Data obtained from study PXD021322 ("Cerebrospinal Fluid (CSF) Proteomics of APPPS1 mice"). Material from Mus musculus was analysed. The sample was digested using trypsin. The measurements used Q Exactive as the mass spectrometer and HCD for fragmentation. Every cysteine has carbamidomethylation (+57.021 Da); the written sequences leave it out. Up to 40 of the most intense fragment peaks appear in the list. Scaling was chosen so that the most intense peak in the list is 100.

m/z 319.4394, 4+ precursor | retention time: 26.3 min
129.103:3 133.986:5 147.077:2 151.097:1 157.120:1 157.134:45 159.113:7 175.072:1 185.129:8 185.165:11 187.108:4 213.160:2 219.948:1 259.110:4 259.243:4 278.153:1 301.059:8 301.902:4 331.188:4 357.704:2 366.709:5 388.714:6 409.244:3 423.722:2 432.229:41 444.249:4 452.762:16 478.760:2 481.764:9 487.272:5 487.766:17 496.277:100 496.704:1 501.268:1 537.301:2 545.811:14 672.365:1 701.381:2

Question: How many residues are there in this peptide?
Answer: 11 residues in total.

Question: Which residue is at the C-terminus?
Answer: Residue: lysine (K).

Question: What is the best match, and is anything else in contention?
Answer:
- ALVSSVRQRMK	99%

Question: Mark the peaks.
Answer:
m/z 129.103: y1-H2O
m/z 147.077: internal SS-CO
m/z 157.134: a2
m/z 159.113: internal VS-CO
m/z 175.072: internal SS
m/z 185.129: b2
m/z 185.165: internal LV-CO
m/z 187.108: internal VS
m/z 213.160: internal LV
m/z 278.153: y2
m/z 331.188: y8 3+
m/z 409.244: y6 2+
m/z 444.249: y7-NH3 2+
m/z 452.762: y7 2+
m/z 487.272: y8-H2O 2+
m/z 487.766: y8-NH3 2+
m/z 496.277: y8 2+
m/z 537.301: y9-NH3 2+
m/z 545.811: y9 2+
m/z 701.381: y5-NH3